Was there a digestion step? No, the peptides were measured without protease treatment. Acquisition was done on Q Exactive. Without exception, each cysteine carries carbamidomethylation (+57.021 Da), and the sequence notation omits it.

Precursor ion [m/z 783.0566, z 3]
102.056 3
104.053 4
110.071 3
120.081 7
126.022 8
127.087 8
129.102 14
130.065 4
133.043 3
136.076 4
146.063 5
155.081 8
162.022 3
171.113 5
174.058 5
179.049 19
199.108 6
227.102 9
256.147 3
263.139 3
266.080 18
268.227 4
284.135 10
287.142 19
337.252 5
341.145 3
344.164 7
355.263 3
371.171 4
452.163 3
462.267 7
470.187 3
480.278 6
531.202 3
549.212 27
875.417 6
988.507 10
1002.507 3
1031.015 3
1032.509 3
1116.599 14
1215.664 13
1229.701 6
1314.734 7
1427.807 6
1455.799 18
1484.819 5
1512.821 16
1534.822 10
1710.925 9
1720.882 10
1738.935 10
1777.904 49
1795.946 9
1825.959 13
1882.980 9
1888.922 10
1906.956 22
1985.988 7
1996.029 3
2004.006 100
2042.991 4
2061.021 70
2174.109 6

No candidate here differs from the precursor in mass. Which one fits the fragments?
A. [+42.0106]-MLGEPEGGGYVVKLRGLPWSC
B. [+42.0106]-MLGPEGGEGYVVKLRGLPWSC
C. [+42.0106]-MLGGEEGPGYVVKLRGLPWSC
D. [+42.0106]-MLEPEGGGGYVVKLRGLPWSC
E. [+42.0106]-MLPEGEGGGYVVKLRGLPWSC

It's B: [+42.0106]-MLGPEGGEGYVVKLRGLPWSC.

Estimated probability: 99%
Fragment annotation: 179.049 (y1), 266.080 (y2), 452.163 (y3), 549.212 (y4), 875.417 (y7), 988.507 (y8), 1116.599 (y9), 1215.664 (y10), 1314.734 (y11), 1534.822 (y13), 1720.882 (y15), 1777.904 (y16), 1906.956 (y17), 2004.006 (y18), 1002.507 (y18++), 2061.021 (y19), 1031.015 (y19++), 2174.109 (y20), 174.058 (b1), 287.142 (b2), 344.164 (b3), 531.202 (y4-H2O), 1888.922 (y17-H2O), 1985.988 (y18-H2O), 146.063 (a1), 127.087 (int(GP-CO)), 155.081 (int(GP)), 171.113 (int(LG)), 199.108 (int(PE-CO)), 227.102 (int(PE)), 263.139 (int(YV)), 341.145 (int(GPEG)), 371.171 (int(PWS)), 470.187 (int(PEGGE)), 102.056 (Imm-E), 104.053 (Imm-M), 133.043 (Imm-C(cam)), 136.076 (Imm-Y)